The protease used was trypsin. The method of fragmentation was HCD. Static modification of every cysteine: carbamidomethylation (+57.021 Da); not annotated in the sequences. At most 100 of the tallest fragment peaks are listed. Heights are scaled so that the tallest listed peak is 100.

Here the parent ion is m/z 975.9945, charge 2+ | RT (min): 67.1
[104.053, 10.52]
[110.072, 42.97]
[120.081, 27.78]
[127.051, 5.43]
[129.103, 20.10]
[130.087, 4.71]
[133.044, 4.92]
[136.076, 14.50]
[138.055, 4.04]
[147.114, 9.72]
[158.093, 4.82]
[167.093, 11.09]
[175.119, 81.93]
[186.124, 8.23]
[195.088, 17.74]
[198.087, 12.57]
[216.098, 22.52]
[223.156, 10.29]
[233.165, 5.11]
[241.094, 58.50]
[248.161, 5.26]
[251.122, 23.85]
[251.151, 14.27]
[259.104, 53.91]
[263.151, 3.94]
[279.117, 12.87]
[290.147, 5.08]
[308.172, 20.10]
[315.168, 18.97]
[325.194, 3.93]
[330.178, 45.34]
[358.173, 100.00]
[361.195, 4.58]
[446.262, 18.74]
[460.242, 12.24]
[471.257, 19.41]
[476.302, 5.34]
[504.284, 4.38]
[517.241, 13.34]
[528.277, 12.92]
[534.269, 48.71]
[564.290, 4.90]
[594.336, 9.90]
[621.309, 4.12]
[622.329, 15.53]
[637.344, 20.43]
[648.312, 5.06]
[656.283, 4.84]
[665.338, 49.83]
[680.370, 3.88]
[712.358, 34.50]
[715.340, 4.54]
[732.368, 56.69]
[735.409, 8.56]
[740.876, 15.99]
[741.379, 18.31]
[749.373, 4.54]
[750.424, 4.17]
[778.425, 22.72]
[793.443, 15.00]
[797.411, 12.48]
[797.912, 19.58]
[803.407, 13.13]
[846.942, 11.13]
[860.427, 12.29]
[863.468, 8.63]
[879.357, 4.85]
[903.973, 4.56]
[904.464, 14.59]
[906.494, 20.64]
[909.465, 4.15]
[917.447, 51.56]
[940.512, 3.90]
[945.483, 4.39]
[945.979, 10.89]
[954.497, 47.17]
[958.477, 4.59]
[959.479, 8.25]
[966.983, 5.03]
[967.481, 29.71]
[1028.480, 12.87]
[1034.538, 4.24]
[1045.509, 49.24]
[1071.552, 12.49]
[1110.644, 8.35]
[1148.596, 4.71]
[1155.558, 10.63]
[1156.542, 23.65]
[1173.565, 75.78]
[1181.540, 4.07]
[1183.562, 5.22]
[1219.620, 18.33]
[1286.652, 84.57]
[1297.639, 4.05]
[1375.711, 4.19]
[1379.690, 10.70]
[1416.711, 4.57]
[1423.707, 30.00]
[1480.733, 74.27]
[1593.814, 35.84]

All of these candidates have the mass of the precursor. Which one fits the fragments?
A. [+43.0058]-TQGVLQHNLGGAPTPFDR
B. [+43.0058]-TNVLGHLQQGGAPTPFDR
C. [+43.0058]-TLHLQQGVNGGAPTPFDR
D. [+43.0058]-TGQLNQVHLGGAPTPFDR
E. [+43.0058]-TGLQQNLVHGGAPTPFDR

B
Tally of matched b and y ions: 11 for A, 26 for B, 11 for C, 11 for D and 12 for E.

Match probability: 99%
Fragment matches: 175.12 [y1], 290.15 [y2], 534.27 [y4], 732.37 [y6], 803.41 [y7], 860.43 [y8], 917.45 [y9], 1045.51 [y10], 1173.57 [y11], 1286.65 [y12], 1423.71 [y13], 712.36 [y13^2+], 1480.73 [y14], 740.88 [y14^2+], 1593.81 [y15], 797.41 [y15^2+], 846.94 [y16^2+], 903.97 [y17^2+], 259.10 [b2], 358.17 [b3], 471.26 [b4], 528.28 [b5], 665.34 [b6], 778.43 [b7], 1034.54 [b9], 1219.62 [b12], 158.09 [y1-NH3], 517.24 [y4-NH3], 715.34 [y6-NH3], 1028.48 [y10-NH3], 1155.56 [y11-H2O], 1156.54 [y11-NH3], 241.09 [b2-H2O], 648.31 [b6-NH3], 749.37 [b15-NH3^2+], 330.18 [a3], 637.34 [a6], 750.42 [a7], 966.98 [precursor-H2O^2+], 967.48 [precursor-NH3^2+], 167.09 [int. GH-CO], 195.09 [int. GH], 223.16 [int. HL-CO], 251.15 [int. HL], 308.17 [int. LGH], 110.07 [Imm-H], 120.08 [Imm-F], 741.38 [y14^2+ isotope], 797.91 [y15^2+ isotope]